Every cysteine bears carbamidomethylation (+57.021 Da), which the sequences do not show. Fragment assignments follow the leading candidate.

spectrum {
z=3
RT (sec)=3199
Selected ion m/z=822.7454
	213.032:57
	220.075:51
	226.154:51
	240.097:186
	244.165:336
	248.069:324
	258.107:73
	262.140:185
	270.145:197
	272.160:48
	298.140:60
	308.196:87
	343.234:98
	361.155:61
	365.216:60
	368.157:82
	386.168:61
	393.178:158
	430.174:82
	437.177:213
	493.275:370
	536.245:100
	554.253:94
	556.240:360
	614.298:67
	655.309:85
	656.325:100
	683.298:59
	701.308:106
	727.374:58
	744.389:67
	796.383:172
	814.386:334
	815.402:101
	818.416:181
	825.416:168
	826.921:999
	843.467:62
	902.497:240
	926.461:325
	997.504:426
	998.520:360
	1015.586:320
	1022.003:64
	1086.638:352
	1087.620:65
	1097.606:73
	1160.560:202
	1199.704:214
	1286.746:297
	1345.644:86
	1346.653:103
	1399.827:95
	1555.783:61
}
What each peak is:
y2 +DK	262.140
y3 +M	393.178
y4 +Y	556.240
y5 +V	655.309
y7 +GI	825.416
y8 +T	926.461
y9 +A	997.504
y10 +Y	1160.560
y12 +GQ	1345.644
y14 +PL	1555.783
y15^2+ +P	826.921
b2 +EQ	258.107
b3 +Q	386.168
b6 +SVE	701.308
b7 +L	814.386
y15-NH3^2+	818.416
b2-H2O	240.097
b3-H2O	368.157
b5-H2O	554.253
b6-H2O	683.298
b7-H2O	796.383
TGI internal	272.160
LPP internal	308.196
PPLG internal	365.216
PPLGQ internal	493.275
y12 iso1	1346.653
Best hit: EQQSVELPPLGQYATGIVYMDK
Assignment confidence: 0.99
Other contenders: nothing close
Formula: C110H172N26O36S; Calculated mass: 2465.2148 Da; Matched intensity: 55%; Backbone bonds with an ion: 14 of 21; Residues the ladder does not order: E1-Q2, S4-E6, P9-L10, G11-Q12, G16-I17, D21-K22

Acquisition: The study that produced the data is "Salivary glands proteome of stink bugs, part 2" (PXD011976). The sample was prepared from Nezara viridula. Experimental condition: material: salivary glands; sex and stage: mature female; extract: soluble protein extract, trypsin digest. Proteins were subjected to digestion with trypsin. Acquired on Q Exactive Plus.